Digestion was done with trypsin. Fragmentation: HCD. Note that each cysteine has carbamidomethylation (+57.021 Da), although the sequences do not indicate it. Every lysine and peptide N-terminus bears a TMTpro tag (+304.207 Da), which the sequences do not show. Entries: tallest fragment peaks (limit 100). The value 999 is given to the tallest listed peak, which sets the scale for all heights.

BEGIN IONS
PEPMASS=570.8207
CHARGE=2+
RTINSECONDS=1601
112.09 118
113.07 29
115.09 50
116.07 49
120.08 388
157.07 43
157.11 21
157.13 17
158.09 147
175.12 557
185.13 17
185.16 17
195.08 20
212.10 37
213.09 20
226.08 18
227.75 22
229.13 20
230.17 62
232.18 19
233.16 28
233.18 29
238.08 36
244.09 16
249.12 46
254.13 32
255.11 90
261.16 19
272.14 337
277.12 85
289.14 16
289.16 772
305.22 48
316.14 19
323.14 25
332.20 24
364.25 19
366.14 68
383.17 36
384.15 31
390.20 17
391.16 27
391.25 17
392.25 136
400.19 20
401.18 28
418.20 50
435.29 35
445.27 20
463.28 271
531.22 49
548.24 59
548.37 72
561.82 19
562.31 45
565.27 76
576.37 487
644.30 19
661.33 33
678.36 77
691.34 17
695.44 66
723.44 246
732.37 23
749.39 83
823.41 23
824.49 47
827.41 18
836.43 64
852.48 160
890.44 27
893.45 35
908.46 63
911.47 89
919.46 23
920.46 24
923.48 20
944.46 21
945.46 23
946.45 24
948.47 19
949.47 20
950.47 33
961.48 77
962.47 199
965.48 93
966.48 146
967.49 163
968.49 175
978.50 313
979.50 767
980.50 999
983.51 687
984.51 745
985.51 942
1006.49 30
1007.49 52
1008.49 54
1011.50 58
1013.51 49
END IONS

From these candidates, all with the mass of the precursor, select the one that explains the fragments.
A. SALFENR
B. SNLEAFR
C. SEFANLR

A

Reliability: very strong, 99%
Matched peaks:
y1	175.12
y2	289.16
y3	418.20
y4	565.27
y5	678.36
y6	749.39
b1	392.25
b2	463.28
b3	576.37
b4	723.44
b5	852.48
y1-H2O	157.11
y1-NH3	158.09
y2-NH3	272.14
y3-H2O	400.19
y3-NH3	401.18
y4-NH3	548.24
y5-NH3	661.33
y6-NH3	732.37
b2-H2O	445.27
a1	364.25
a2	435.29
a3	548.37
a4	695.44
a5	824.49
prec-H2O++	561.82
prec-NH3++	562.31
internal-ALF	332.20
internal-LFE	390.20
internal-FEN	391.16
imm. R-NH3	112.09
imm. F	120.08
intact tag	305.22